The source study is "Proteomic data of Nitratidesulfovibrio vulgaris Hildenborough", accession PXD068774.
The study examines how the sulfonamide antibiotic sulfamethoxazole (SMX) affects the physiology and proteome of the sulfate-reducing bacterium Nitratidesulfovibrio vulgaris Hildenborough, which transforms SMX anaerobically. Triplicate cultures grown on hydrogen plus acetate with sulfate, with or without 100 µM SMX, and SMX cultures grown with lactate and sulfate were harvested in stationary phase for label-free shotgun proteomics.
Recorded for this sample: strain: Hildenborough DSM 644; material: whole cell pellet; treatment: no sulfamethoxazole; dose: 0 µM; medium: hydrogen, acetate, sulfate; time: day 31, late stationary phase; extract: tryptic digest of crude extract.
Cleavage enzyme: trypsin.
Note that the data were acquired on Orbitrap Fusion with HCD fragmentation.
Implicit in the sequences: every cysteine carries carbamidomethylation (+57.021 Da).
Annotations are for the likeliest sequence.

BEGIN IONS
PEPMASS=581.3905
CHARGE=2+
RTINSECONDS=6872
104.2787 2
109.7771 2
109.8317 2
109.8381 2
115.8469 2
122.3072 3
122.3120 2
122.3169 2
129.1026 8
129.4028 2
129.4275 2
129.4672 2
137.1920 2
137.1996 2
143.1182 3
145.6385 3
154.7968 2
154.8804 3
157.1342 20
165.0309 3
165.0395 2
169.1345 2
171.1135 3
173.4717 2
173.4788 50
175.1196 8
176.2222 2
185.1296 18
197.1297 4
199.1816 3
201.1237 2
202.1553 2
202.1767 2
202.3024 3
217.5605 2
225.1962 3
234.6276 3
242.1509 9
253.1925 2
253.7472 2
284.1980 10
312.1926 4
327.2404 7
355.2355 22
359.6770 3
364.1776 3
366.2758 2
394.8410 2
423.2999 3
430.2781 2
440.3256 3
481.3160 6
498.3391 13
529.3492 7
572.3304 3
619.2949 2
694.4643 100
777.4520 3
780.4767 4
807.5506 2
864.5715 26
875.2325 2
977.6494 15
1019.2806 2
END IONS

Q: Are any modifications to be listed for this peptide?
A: No.

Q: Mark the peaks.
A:
m/z 143.1182: int. LG-28
m/z 157.1342: a2
m/z 169.1345: int. PV-28
m/z 171.1135: int. LG
m/z 175.1196: y1
m/z 185.1296: b2
m/z 197.1297: int. PV
m/z 284.1980: int. ILG
m/z 327.2404: a4
m/z 355.2355: b4
m/z 423.2999: int. VPLL
m/z 481.3160: y4-17
m/z 498.3391: y4
m/z 694.4643: y6
m/z 807.5506: y7
m/z 864.5715: y8
m/z 977.6494: y9

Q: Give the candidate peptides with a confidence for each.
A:
1. AILGLPVPLLR (0.99)

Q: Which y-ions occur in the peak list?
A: y1, y4, y6, y7, y8 and y9.